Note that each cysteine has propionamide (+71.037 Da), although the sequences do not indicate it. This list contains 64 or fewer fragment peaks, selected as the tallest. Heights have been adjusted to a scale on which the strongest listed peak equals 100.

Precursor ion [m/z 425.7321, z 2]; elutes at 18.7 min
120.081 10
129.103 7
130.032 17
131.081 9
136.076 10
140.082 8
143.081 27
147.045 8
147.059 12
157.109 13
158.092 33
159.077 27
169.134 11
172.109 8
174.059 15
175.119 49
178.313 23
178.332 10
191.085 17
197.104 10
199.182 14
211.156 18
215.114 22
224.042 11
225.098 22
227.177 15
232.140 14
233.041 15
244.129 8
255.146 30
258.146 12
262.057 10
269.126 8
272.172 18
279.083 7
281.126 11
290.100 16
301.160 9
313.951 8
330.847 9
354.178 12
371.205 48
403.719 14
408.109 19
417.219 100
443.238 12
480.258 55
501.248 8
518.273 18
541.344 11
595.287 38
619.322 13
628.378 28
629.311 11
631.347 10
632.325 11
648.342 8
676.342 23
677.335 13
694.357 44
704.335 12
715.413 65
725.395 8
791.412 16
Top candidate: RVDFTGR - 99%
Molecular formula: C36H59N13O11
Intensity explained: 47%
Cleavages seen: 6 of 6
Stretches of unproven order: none
Labelled peaks: 175.119 y(1) | 232.140 y(2) | 480.258 y(4) | 595.287 y(5) | 694.357 y(6) | 371.205 b(3) | 518.273 b(4) | 619.322 b(5) | 676.342 b(6) | 157.109 y(1)-H2O | 158.092 y(1)-NH3 | 215.114 y(2)-NH3 | 677.335 y(6)-NH3 | 354.178 b(3)-NH3 | 501.248 b(4)-NH3 | 301.160 b(5)-H2O++ | 417.219 prec-NH3++ | 131.081 internal TG-CO | 159.077 internal TG | 120.081 imm(F)

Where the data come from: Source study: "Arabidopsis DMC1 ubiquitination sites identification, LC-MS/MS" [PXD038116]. Experimental condition: organism: Arabidopsis thaliana; material: recombinant DMC1 protein purified from Escherichia coli; treatment: in vitro ubiquitination assay. The proteins had been digested by trypsin. Measured on Orbitrap Fusion Lumos.